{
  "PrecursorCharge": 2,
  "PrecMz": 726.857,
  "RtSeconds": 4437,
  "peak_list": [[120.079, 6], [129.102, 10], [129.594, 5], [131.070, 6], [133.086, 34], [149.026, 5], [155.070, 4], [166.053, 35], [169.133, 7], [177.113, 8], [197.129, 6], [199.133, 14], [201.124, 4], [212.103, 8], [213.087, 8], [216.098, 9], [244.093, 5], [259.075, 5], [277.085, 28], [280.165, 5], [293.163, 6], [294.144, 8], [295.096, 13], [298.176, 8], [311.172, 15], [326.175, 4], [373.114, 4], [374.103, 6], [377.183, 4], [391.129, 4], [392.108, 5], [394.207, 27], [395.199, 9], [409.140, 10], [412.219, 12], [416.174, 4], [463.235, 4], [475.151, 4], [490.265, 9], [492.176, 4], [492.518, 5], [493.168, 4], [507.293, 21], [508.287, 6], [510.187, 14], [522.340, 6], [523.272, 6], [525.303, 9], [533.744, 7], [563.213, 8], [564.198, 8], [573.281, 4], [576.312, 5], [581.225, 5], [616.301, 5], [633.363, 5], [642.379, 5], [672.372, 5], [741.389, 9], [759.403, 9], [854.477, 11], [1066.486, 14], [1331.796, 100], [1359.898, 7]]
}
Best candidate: NPVTIFSLATNEM(ox) [99%]
Molecular formula: C63H101N15O22S
Monoisotopic mass: 1451.6966 Da
Matched intensity: 50%
Species: Homo sapiens
Precursor neutral mass: 1451.699 Da
Order not fixed by the main ion series: N1-P2
Annotation:
- 166.053: y1
- 277.085: y2-H2O
- 394.207: b4-H2O
- 507.293: b5-H2O
- 311.172: b3
- 510.187: y4
- 295.096: y2
- 412.219: b4
- 854.477: b8-H2O
- 409.140: y3
- 525.303: b5
- 759.403: b7
- 741.389: b7-H2O
- 216.098: int(TN)
- 563.213: y5-H2O
- 212.103: b2
- 298.176: int(PVT)
- 564.198: y5-NH3
- 294.144: b3-NH3
- 169.133: int(PV-CO)
- 293.163: b3-H2O
- 197.129: int(PV)
- 120.079: immonium F
- 244.093: int(NE)
- 392.108: y3-NH3
- 280.165: int(PVT-H2O)
- 672.372: b6
- 581.225: y5
- 492.176: y4-H2O
- 416.174: int(ATNE)
- 201.124: int(VT)
- 391.129: y3-H2O

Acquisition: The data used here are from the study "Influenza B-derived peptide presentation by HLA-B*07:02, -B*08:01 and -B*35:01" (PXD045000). Species: Homo sapiens. Recorded for this sample: strain: C1R.B*07:02; material: B-lymphoblastoid cells; genotype: transfected with HLA-B*07:02; treatment: uninfected; extract: HLA class I peptides immunopurified with W6/32 antibody; fraction: pool 9. Sample preparation did not include digestion with a protease. MS instrument: Q Exactive.